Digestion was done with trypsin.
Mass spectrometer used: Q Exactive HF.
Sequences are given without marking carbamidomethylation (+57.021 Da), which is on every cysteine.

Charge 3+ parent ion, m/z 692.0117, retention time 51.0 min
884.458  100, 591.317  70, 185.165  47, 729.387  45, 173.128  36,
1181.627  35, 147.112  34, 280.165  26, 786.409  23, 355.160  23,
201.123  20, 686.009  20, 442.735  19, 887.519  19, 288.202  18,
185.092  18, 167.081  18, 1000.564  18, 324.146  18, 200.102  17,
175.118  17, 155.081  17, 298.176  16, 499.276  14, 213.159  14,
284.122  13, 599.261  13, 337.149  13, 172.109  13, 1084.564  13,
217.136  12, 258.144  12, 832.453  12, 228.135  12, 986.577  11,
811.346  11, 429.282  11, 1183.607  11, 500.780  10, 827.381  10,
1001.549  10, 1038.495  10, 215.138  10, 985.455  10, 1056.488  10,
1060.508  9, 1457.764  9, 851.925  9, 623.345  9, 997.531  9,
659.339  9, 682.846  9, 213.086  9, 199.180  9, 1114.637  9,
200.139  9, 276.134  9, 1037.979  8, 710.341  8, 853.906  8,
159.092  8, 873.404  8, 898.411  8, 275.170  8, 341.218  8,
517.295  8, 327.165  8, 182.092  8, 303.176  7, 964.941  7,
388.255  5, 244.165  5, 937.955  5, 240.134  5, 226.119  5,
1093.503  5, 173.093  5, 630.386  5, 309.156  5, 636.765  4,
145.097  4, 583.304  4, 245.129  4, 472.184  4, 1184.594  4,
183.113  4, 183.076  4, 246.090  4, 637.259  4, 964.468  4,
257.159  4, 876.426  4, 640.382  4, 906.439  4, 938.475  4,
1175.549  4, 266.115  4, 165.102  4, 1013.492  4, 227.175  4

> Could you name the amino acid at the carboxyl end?
Lysine, symbol K.

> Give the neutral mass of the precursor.
The expression (m/z − 1.00728) × 3 evaluates to 2073.013 Da.

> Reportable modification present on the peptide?
No, none.

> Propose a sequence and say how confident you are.
QATAMNPDMQVEKIEIQK
Probability: 0.90

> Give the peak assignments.
729.387 = y12 2+ | 147.112 = y1 | 786.409 = y13 2+ | 355.160 = b4-NH3 | 686.009 = p-H2O 3+ | 887.519 = y7 | 200.102 = b2 | 284.122 = b3-NH3 | 599.261 = b6-H2O | 172.109 = a2 | 258.144 = y2-NH3 | 986.577 = y8 | 811.346 = b8-H2O | 1457.764 = y12 | 851.925 = y14 2+ | 623.345 = y10 2+ | 1114.637 = y9 | 275.170 = y2 | 517.295 = y4 | 182.092 = b2-H2O | 388.255 = y3 | 937.955 = y16 2+ | 630.386 = y5 | 472.184 = int(PDMQ) | 183.076 = b2-NH3 | 964.468 = b17 2+ | 257.159 = y2-H2O

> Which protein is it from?
Moesin/ezrin/radixin homolog 1 (A0A7M7LKP3), residues 1975 to 1992; number of other genes with the same peptide: 5.

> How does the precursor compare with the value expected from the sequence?
Against the calculated m/z of 692.0151, the error is -4.9 ppm.

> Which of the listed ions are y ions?
y1, y2, y3, y4, y5, y7, y8, y9, y10, y12, y13, y14 and y16.

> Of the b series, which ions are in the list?
b2 and b17.